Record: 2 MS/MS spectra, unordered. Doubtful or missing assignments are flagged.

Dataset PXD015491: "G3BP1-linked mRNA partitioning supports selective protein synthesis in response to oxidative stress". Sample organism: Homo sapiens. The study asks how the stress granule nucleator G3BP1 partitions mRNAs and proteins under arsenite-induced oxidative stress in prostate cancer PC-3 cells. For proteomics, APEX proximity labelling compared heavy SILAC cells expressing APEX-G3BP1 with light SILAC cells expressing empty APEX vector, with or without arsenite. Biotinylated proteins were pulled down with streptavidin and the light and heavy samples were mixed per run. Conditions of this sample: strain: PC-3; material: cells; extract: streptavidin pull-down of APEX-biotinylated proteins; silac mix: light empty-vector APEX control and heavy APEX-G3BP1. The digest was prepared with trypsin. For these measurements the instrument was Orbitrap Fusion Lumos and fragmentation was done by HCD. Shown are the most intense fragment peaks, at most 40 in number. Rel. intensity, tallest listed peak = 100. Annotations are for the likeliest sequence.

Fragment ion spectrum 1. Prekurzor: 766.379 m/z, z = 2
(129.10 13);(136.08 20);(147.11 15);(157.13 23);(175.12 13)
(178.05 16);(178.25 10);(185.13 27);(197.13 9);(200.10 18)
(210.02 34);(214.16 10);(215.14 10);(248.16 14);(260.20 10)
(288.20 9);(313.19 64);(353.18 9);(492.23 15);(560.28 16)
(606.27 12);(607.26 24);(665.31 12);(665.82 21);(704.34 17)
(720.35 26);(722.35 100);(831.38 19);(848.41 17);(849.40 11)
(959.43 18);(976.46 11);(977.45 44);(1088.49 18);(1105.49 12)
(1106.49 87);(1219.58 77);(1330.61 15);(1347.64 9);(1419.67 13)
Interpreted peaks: 129.10: y1-H2O, 147.11: y1, 157.13: a2, 185.13: b2, 200.10: internal AQ, 248.16: y2, 313.19: b3, 492.23: y4, 607.26: y5, 665.31: y11-H2O^2+, 665.82: y11-NH3^2+, 720.35: y6, 831.38: y7-NH3, 848.41: y7, 959.43: y8-H2O, 977.45: y8, 1088.49: y9-H2O, 1106.49: y9, 1219.58: y10, 1330.61: y11-NH3, 1347.64: y11
Match: IAQLEEQLDN(+0.98)ETK
ID confidence: 95%
Alternatives: n/a
Intensity explained: 63% | Source protein: Myosin-9 (MYH9, P35579)

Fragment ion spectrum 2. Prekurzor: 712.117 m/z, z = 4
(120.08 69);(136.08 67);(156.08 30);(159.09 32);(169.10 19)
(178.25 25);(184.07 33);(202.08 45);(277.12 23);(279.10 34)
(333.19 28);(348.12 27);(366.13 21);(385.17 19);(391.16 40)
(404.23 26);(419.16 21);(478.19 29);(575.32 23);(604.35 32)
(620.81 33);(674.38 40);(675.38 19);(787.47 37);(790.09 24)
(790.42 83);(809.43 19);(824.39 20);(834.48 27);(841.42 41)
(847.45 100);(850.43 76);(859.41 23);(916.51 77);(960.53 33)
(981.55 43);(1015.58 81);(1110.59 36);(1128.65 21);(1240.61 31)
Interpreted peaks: 120.08: imm(F), 184.07: b2-H2O, 202.08: b2, 385.17: internal EPAS, 478.19: b4, 575.32: y5, 674.38: y6, 787.47: y7, 790.09: y22^3+, 916.51: y8, 1015.58: y9
Match: (+57.02)-SGFEPASLKEEVGEEAIVELVENGKK
ID confidence: 35%
Alternatives: n/a